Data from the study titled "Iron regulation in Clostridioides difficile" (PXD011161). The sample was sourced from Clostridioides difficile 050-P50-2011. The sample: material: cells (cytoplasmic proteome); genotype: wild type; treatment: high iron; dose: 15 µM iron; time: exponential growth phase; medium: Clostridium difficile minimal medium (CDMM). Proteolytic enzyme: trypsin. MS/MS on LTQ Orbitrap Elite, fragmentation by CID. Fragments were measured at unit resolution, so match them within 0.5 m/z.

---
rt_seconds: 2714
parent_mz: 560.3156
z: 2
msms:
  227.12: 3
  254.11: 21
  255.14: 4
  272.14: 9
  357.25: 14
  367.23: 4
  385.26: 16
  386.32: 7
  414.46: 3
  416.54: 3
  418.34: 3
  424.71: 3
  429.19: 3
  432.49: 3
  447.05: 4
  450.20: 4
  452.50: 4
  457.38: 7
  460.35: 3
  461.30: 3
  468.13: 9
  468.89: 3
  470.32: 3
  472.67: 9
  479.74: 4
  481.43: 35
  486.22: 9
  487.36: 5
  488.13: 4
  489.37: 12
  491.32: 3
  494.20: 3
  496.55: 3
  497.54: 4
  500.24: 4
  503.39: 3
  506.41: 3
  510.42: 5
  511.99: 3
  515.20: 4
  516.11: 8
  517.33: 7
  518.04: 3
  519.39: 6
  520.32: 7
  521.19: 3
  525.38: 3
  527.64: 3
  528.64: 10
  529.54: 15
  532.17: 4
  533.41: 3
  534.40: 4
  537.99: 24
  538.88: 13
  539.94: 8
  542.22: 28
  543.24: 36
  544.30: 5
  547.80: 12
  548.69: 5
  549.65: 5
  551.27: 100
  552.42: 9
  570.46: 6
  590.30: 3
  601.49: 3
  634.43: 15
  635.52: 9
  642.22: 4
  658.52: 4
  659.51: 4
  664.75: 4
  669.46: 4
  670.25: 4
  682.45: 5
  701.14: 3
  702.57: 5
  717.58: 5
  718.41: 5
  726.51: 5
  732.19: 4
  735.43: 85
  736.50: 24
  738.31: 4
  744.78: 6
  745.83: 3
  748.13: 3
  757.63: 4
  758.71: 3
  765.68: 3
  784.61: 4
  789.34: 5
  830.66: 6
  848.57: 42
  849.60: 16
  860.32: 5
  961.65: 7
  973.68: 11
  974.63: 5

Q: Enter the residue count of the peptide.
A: Length: 11 residues.

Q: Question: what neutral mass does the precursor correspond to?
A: A neutral mass of 1118.617 Da follows from (m/z − 1.00728) × 2.

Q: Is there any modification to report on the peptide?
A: No, none to report.

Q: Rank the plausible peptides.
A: GTIITDTTGIK
Probability correct: 99%

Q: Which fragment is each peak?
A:
mz,ion
418.34,y4
519.39,y5
634.43,y6
735.43,y7
848.57,y8
961.65,y9
481.43,y9^2
272.14,b3
385.26,b4
486.22,b5
601.49,b6
973.68,b10
254.11,b3-18
367.23,b4-18
357.25,a4
551.27,prec-18^2
736.50,y7+i
849.60,y8+i
974.63,b10+i

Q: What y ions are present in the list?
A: y4, y5, y6, y7, y8 and y9.

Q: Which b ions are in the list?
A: b3, b4, b5, b6 and b10.

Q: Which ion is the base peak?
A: m/z 551.27 = prec-18^2; the whole peptide after loss of water.